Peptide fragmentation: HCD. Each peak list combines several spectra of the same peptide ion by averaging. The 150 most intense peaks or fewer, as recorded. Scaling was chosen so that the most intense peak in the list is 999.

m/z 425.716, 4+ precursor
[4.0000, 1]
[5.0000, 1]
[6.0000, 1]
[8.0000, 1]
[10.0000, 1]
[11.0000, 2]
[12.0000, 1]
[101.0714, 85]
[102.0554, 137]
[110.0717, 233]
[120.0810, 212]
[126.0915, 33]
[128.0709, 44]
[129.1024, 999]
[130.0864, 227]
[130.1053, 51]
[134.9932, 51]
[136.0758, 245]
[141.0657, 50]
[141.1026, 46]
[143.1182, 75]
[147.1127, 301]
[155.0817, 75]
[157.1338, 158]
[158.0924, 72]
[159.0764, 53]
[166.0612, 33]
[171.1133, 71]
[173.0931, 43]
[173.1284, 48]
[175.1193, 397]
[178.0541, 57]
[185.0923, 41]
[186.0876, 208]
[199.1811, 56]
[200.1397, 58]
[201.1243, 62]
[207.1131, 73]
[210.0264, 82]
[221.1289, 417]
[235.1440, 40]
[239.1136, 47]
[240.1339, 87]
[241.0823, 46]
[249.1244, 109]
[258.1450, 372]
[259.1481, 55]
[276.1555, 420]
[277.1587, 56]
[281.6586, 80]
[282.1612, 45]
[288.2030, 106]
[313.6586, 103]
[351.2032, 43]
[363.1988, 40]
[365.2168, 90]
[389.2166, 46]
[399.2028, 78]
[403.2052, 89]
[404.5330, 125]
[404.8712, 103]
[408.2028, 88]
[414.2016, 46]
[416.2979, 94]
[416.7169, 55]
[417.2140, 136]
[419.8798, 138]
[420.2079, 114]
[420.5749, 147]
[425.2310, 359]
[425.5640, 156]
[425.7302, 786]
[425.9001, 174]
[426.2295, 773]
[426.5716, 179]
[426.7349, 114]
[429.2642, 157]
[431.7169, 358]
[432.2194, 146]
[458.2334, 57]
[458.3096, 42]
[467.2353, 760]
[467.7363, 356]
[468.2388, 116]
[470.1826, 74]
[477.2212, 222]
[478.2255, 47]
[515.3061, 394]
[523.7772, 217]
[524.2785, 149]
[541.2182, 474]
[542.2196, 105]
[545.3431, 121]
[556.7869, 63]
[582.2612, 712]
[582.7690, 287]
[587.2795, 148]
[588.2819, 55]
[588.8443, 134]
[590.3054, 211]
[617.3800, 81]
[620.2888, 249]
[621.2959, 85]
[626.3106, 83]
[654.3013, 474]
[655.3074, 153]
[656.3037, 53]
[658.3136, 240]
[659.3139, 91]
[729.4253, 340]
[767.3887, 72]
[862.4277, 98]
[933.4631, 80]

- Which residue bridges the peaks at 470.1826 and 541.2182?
  Taking the difference yields 71.0356, in agreement with alanine (A), residue mass 71.0371.

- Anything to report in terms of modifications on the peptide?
  Yes, it bears oxidation on M1.

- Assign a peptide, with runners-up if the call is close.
  M[Oxidation]GHAGAIIAGGKGTADEK - 99%

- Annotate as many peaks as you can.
  102.0554 (Imm-E); 110.0717 (Imm-H); 129.1024 (y1-H2O+); 130.0864 (y1-NH3+); 130.1053 (y1-H2O+ isotope); 141.0657 (b2-CH4SO+); 147.1127 (y1+); 186.0876 (int(AGG)); 258.1450 (y2-H2O+); 259.1481 (y2-H2O+ isotope); 276.1555 (y2+); 277.1587 (y2+ isotope); 403.2052 (y8++); 431.7169 (y9++); 432.2194 (y9++ isotope); 458.2334 (y10-H2O++); 467.2353 (y10++); 467.7363 (y10++ isotope); 468.2388 (y10++ 2nd isotope); 470.1826 (b5+); 477.2212 (b6-CH4SO+); 478.2255 (b6-CH4SO+ isotope); 523.7772 (y11++); 524.2785 (y11++ isotope); 541.2182 (b6+); 542.2196 (b6+ isotope); 590.3054 (b7-CH4SO+); 620.2888 (y6+); 621.2959 (y6+ isotope); 626.3106 (a7+); 654.3013 (b7+); 655.3074 (b7+ isotope); 656.3037 (b7+ 2nd isotope); 767.3887 (b8+); 862.4277 (y9+); 933.4631 (y10+)

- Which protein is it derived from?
  Succinate--CoA ligase [ADP-forming] subunit alpha (sucD, P0AGE9), residues 245 to 262.

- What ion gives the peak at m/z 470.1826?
  m/z 470.1826: b5+, the first 5 residues (MGHAG), charge 1+.

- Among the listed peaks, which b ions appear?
  b5, b6, b7 and b8.